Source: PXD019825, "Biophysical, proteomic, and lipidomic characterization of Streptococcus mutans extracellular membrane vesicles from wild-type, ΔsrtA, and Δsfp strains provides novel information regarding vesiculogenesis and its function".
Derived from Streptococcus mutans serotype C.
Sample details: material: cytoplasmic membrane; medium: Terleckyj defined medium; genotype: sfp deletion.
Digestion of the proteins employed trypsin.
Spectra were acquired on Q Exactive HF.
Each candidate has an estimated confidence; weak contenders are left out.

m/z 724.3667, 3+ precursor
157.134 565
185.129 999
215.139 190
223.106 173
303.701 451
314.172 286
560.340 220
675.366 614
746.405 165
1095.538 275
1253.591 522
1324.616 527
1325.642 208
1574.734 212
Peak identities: 560.340 [y5], 675.366 [y6], 746.405 [y7], 1095.538 [y10], 1253.591 [y12], 1574.734 [y15], 185.129 [b2], 314.172 [b3], 157.134 [a2]
Leading candidate: IAEIGISYAGTSDFAN[Deamidated]GLKDK 90%
Error: -0.5 ppm; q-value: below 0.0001; From protein: DegV family protein (IGS65_005035, A0AAX1JZH6); Position in protein: 225-245; Residues whose order the peaks leave open: I1-A2, I4-I6, S7-A9, G10-T11, S12-F14, G17-K21